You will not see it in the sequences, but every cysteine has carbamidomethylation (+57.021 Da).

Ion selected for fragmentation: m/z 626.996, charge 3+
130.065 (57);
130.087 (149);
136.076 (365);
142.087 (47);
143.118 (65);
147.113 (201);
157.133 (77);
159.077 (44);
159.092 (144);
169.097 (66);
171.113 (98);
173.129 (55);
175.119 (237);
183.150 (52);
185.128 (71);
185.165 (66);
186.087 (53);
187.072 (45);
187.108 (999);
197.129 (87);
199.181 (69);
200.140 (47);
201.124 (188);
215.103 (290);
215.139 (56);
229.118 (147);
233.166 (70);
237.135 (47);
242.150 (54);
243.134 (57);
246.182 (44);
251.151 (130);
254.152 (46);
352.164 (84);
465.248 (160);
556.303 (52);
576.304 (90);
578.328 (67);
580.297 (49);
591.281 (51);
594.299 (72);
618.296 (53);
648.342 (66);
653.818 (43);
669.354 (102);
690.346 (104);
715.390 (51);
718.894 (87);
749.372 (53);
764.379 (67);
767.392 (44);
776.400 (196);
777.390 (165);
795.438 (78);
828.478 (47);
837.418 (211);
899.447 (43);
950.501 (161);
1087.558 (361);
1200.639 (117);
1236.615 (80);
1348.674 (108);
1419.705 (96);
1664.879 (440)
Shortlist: {"DVLDVHLHLFNGSDAVK": "near certain"}
Theoretical neutral mass: 1877.9636 Da
Share of listed intensity explained: 60%
Bonds covered: 12 of 16
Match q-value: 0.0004
Protein's organism: Enterobacter cloacae
Neutral mass: 1877.966 Da
Order not shown by the fragments: D1-V2, G12-A15
Assignments: a2 187.108; y15 1664.879; y10 1087.558; b2 215.103; y8 837.418; y1 147.113; y14 2+ 776.400; internal LD-CO 201.124; y9 950.501; b8 2+ 465.248; y1-NH3 130.087; internal LD 229.118; internal HL 251.151; y11 1200.639; y7 690.346; y12 2+ 669.354; internal AV 171.113; y6 576.304; y13 2+ 718.894; internal DVH 352.164; internal AV-CO 143.118; internal VH 237.135; internal DA 187.072; internal DA-CO 159.077; y2 246.182; y14-H2O 2+ 767.392

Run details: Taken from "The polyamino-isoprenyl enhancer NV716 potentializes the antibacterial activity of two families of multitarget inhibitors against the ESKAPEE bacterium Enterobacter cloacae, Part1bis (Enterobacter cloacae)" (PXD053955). Sample source (organism): Enterobacter cloacae. Experimental condition: strain: ATCC 23355; material: cell lysate; extract: streptavidin enrichment of click-labelled proteins. Cleavage enzyme: trypsin. Instrument used: Q Exactive Plus. Fragments with a clear isotope pattern were recalculated as singly charged ions.